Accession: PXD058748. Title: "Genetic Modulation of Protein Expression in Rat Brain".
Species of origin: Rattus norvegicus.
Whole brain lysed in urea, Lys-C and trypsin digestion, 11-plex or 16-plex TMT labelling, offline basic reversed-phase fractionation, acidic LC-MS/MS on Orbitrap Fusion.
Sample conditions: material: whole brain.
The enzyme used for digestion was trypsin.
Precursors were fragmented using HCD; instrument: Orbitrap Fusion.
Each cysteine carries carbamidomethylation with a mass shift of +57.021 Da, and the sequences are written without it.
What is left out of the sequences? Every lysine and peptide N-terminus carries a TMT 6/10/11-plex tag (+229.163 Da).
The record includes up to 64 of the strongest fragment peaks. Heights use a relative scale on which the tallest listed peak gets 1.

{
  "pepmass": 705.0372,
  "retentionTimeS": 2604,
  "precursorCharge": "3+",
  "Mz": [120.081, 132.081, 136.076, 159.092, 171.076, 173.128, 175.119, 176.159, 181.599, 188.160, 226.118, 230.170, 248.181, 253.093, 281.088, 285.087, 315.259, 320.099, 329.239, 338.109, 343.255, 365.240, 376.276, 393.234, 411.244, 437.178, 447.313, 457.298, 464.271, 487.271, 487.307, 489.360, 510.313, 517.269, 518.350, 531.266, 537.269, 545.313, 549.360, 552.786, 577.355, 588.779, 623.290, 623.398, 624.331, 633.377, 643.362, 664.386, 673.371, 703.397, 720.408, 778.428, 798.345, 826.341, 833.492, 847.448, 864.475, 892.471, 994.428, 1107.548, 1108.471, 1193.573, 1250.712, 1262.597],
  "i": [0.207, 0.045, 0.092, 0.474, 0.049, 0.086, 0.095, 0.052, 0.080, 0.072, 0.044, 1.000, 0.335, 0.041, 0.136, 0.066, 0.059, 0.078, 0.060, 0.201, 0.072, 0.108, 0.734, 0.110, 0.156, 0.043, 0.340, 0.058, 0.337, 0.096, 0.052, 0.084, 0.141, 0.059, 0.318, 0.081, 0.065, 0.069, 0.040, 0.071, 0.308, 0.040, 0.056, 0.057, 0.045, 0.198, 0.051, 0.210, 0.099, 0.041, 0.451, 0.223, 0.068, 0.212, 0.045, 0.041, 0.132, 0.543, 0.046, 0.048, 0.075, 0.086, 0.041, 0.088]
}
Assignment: YALSGGNWDSISDAAK
Estimated probability: 0.99
Modified residues: only the fixed ones | Molecular formula: C88[13C]8H147N21[15N]2O30 | Precursor mass error: +0.2 ppm | Explained intensity: 62% | Backbone bonds with an ion: 13 of 15 | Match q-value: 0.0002 | Protein: Ribosomal protein S6 kinase (Rps6ka2, A0A8I6AWJ2) | Protein's organism: Rattus norvegicus | Measured neutral mass: 2112.090 Da
Fragment matches: 136.076 = Imm-Y | 159.092 = Imm-W | 230.170 = tag ion | 365.240 = a1 | 376.276 = y1 | 393.234 = b1 | 447.313 = y2 | 464.271 = b2 | 518.350 = y3 | 549.360 = a3 | 577.355 = b3 | 633.377 = y4 | 664.386 = b4 | 703.397 = b5-H2O | 720.408 = y5 | 778.428 = b6 | 833.492 = y6 | 864.475 = a7 | 892.471 = b7 | 1193.573 = b9 | 1262.597 = b10-H2O